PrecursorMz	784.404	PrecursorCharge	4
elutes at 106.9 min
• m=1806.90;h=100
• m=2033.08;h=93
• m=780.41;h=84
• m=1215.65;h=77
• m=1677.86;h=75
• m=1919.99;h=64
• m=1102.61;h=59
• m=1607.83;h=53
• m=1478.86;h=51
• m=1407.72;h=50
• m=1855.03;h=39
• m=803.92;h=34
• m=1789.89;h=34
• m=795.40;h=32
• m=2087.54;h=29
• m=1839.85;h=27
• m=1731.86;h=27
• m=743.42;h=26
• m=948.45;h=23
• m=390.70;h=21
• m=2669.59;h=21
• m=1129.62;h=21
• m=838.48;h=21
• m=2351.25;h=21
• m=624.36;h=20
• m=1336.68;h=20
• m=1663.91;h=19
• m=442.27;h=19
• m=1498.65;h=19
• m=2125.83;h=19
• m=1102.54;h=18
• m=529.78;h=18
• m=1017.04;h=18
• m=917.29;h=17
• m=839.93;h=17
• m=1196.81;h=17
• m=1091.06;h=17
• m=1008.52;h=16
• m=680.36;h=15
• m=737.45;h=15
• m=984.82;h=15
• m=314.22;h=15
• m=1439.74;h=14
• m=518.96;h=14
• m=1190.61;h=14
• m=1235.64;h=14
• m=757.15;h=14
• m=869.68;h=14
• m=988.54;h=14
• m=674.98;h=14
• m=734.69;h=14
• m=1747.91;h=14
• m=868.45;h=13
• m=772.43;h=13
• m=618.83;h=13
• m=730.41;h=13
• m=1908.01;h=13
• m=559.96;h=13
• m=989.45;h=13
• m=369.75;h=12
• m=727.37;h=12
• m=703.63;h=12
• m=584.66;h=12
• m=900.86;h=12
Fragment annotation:
390.70	y(6)(2+)
559.96	y(16)(3+)
727.37	y(20)(3+)
780.41	y(6)
795.40	y(15)-NH3(2+)
803.92	y(15)(2+)
838.48	b(8)-H2O
1008.52	y(8)
1017.04	y(19)(2+)
1190.61	y(22)(2+)
1215.65	b(11)
1235.64	y(11)
1336.68	y(12)
1407.72	y(13)
1663.91	b(16)-CH4SO
1677.86	y(16)
1789.89	y(17)-NH3
1806.90	y(17)
1919.99	y(18)
2033.08	y(19)
First choice: KLISPESTVM(+15.99)LLEAQAATGGIIDPHRNEK
How sure: 0.90
PTMs: oxidation on M10
Matched intensity: 48%
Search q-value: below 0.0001
From protein: Desmoplakin (DSP, P15924)
Position in protein: 2038-2066
Protein's organism: Homo sapiens
Neutral mass: 3133.587 Da

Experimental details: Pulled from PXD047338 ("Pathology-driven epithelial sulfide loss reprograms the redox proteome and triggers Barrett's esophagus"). The sample is from Homo sapiens. Conditions of this sample: material: esophageal biopsy. Digestion protease: trypsin. The instrument used was timsTOF Pro 2.